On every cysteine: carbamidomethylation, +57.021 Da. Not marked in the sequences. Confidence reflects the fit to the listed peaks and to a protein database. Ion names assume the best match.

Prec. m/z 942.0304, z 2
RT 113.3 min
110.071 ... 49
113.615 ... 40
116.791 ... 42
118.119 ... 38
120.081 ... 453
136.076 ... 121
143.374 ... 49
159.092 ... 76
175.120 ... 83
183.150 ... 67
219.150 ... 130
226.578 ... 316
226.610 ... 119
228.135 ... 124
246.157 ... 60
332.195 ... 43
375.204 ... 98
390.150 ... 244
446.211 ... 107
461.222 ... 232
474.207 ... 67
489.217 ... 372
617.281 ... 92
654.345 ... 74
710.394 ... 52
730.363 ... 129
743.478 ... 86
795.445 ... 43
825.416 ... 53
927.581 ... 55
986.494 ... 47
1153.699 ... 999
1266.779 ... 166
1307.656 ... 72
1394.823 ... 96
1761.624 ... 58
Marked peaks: 120.081 immonium F, 175.120 y1, 228.135 VQ internal, 246.157 y2, 375.204 FVQ internal, 390.150 b3, 461.222 a4, 489.217 b4, 617.281 b5, 730.363 b6, 743.478 y7, 1153.699 y11, 1266.779 y12, 1394.823 y13
Putative peptide: [-17.0265]-QMFVQLPEALSLLALAR
Reliability: very strong, 99%
Lower-ranked matches: none
Modifications: cyclisation to pyroglutamate on the N-terminus
Calculated mass: 1882.0386 Da
Precursor error: +4.0 ppm
Explained intensity: 65%
Bond coverage: 7 of 16
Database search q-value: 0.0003

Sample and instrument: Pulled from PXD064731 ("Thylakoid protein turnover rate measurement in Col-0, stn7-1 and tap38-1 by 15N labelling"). The sample was prepared from Arabidopsis thaliana. Recorded for this sample: strain: Col-0; genotype: wild type; treatment: 15N metabolic labelling. The digesting enzyme was trypsin. Spectra were acquired by HCD fragmentation; the instrument was Orbitrap Exploris 240.